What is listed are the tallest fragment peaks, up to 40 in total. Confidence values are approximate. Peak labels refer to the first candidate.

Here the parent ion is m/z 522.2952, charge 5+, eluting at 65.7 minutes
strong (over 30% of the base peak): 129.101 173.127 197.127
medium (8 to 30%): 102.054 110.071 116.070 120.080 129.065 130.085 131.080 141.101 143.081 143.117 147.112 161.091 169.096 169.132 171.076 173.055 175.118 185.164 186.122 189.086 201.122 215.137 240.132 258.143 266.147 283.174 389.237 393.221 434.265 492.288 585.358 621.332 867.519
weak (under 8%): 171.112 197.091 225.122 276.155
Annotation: 102.054 a1, 129.101 y1-H2O, 130.085 y1-NH3, 147.112 y1, 215.137 a2, 225.122 b2-H2O, 258.143 y2-H2O, 276.155 y2, 389.237 y3, 434.265 y7++, 585.358 y5, 867.519 y7
Best match: ELTSLGLKEAKDLVDGAPK[Carbamidomethyl]PVLEK 0.40
Measured neutral mass: 2606.440 Da

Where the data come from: Sample from Streptomyces coelicolor A3(2). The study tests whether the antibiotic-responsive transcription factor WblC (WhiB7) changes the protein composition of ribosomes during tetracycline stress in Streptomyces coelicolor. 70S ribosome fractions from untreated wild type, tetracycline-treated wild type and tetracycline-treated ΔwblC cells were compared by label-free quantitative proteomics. Sample details: strain: A3(2); material: 70S ribosome fraction; genotype: wild type; treatment: untreated. Digestion of the proteins employed trypsin. The mass spectrometer used was Q Exactive, with HCD as the fragmentation method.